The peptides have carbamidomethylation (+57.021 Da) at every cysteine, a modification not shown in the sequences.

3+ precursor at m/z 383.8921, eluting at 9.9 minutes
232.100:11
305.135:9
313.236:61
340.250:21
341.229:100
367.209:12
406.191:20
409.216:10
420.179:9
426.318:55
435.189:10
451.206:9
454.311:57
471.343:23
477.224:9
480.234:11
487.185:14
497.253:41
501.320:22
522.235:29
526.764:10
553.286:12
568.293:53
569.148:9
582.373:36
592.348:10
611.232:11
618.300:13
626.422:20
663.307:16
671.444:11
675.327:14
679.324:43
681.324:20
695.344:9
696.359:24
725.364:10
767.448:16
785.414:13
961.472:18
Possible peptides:
- RALIQANHAR (99%)
Formula: C48H84N20O13
Calculated mass: 1148.6527 Da
Error: +1.6 ppm
Cleavages seen: 5 of 9
Source protein: Hydrophobic/amphiphilic exporter-1, HAE1 family (SAMN05444388_101682, A0A1M5H3U1)
Protein positions: 952-961
Organism: Flavobacterium johnsoniae
Observed mass: 1148.654 Da
Identified fragments: 497.253 y4 | 568.293 y5 | 696.359 y6 | 341.229 b3 | 454.311 b4 | 582.373 b5 | 767.448 b7 | 480.234 y4-NH3 | 679.324 y6-NH3 | 313.236 a3 | 426.318 a4 | 451.206 int. QANH

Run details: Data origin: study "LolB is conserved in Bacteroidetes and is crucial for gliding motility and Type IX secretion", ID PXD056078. In terms of species, the sample is from Flavobacterium johnsoniae. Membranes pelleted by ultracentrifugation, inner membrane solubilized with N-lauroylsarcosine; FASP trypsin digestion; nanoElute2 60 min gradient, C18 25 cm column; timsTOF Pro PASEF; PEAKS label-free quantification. Cleavage enzyme: trypsin. Measurements were performed with timsTOF Pro as the instrument.